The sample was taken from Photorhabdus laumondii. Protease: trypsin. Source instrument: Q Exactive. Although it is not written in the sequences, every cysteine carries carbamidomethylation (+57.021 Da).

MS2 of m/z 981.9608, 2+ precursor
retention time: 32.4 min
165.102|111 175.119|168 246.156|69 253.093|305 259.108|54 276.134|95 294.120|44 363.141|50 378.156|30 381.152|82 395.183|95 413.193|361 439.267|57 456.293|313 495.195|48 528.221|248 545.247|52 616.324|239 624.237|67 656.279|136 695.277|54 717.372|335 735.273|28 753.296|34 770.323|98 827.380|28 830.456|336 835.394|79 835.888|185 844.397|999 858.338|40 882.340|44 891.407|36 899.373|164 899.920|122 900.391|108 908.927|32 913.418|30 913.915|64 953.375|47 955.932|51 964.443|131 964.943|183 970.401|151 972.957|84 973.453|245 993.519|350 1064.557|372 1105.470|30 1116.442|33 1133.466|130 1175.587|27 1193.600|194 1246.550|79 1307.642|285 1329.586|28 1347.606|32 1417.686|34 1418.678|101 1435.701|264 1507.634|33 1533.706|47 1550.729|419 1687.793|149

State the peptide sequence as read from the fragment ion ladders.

The 2+ precursor ion, m/z 981.9608, has neutral mass 1961.907 Da.

The y ladder begins at 19.018 (water plus a proton) and is read from the C-terminus:
y1 175.119: +156.101 = R
y2 246.156: +71.037 = A
y4 456.293: +210.137 = a gap (could be L/I + P, in either order)
y5 616.324: +160.031 = C(+57.02)
y6 717.372: +101.048 = T
y7 830.456: +113.084 = L/I
y8 993.519: +163.063 = Y
y9 1064.557: +71.038 = A
y10 1193.600: +129.043 = E
y11 1307.642: +114.042 = N
y12 1435.701: +128.059 = Q
y13 1550.729: +115.028 = D
y14 1687.793: +137.064 = H
From the last y ion up to MH+: 275.12 = a gap (could be F + Q, or K + M(+15.99), in either order)

b series | from N-terminus | start H+ (1.007):
b2 276.134: +275.127 = a gap (could be F + Q, or K + M(+15.99), in either order)
b3 413.193: +137.059 = H
b4 528.221: +115.028 = D
b5 656.279: +128.058 = Q
b6 770.323: +114.044 = N
b7 899.373: +129.050 = E
b8 970.401: +71.028 = A
b9 1133.466: +163.065 = Y
b10 1246.550: +113.084 = L/I
b11 1347.606: +101.056 = T
b12 1507.634: +160.028 = C(+57.02)

So far the sequence reads [gap 275.127]HDQNEAYLTC[gap 210.137]AR, with masses in place of the unread parts. L is written for L/I.

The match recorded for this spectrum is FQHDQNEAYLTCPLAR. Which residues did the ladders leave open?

FQ accounts for the 275.127 gap (calc. 275.127).
PL accounts for the 210.137 gap (calc. 210.137).
The peptide's calculated mass is 1961.905 Da.

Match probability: 0.99
Fragment ions:
| m/z | ion |
|---|---|
| 175.119 | y(1) |
| 246.156 | y(2) |
| 456.293 | y(4) |
| 616.324 | y(5) |
| 717.372 | y(6) |
| 830.456 | y(7) |
| 993.519 | y(8) |
| 1064.557 | y(9) |
| 1193.600 | y(10) |
| 1307.642 | y(11) |
| 1435.701 | y(12) |
| 1550.729 | y(13) |
| 1687.793 | y(14) |
| 844.397 | y(14)++ |
| 276.134 | b(2) |
| 413.193 | b(3) |
| 528.221 | b(4) |
| 656.279 | b(5) |
| 770.323 | b(6) |
| 899.373 | b(7) |
| 970.401 | b(8) |
| 1133.466 | b(9) |
| 1246.550 | b(10) |
| 1347.606 | b(11) |
| 1507.634 | b(12) |
| 439.267 | y(4)-NH3 |
| 1175.587 | y(10)-H2O |
| 1417.686 | y(12)-H2O |
| 1418.678 | y(12)-NH3 |
| 1533.706 | y(13)-NH3 |
| 835.394 | y(14)-H2O++ |
| 835.888 | y(14)-NH3++ |
| 899.920 | y(15)-NH3++ |
| 259.108 | b(2)-NH3 |
| 395.183 | b(3)-H2O |
| 753.296 | b(6)-NH3 |
| 882.340 | b(7)-NH3 |
| 953.375 | b(8)-NH3 |
| 1116.442 | b(9)-NH3 |
| 1329.586 | b(11)-H2O |
| 1105.470 | a(9) |
| 972.957 | parent-H2O++ |
| 973.453 | parent-NH3++ |
| 253.093 | internal HD |
| 381.152 | internal QHD |
| 495.195 | internal HDQN |
| 900.391 | b(7) 13C |